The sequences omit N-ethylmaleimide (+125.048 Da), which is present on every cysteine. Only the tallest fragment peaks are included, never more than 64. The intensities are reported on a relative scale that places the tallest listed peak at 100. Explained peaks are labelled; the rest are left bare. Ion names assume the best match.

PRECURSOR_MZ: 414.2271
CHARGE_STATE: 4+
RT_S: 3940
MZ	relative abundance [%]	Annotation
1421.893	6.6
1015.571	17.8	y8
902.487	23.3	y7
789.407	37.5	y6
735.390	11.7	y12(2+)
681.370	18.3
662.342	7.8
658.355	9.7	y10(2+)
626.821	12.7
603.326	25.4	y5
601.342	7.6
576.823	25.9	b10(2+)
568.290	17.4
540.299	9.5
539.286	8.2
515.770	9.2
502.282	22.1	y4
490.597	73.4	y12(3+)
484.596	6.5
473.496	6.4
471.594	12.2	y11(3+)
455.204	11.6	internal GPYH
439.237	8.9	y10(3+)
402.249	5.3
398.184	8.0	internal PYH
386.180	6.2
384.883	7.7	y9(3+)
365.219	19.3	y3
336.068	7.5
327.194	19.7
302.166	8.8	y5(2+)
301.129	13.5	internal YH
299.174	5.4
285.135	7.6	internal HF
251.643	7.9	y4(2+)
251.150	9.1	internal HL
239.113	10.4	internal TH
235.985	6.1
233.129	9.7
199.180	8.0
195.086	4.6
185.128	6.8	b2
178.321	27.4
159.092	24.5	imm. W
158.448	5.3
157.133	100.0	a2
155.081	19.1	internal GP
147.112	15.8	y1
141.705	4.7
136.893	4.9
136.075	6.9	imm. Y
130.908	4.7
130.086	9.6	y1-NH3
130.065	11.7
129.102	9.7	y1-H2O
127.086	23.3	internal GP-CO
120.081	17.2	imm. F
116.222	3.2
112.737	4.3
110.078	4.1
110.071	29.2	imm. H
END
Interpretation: AIGPYHLLWTHFAK, 99%
Mods: none; Backbone bonds with an ion: 11 of 13; Observed mass: 1652.879 Da; Stretches of unproven order: A1-I2, F12-A13

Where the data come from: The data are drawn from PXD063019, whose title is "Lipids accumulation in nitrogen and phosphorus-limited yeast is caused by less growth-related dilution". The study's record names Yarrowia lipolytica and Rhodotorula toruloides. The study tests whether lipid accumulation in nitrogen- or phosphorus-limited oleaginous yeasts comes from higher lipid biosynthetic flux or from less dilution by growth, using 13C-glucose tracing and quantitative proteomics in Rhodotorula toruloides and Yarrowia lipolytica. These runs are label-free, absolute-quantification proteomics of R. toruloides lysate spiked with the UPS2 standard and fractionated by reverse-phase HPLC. Sample conditions: strain: IFO0880; material: cells; method: label-free data-dependent acquisition, Orbitrap Fusion Lumos. Proteins were digested with trypsin. Precursors were fragmented using HCD.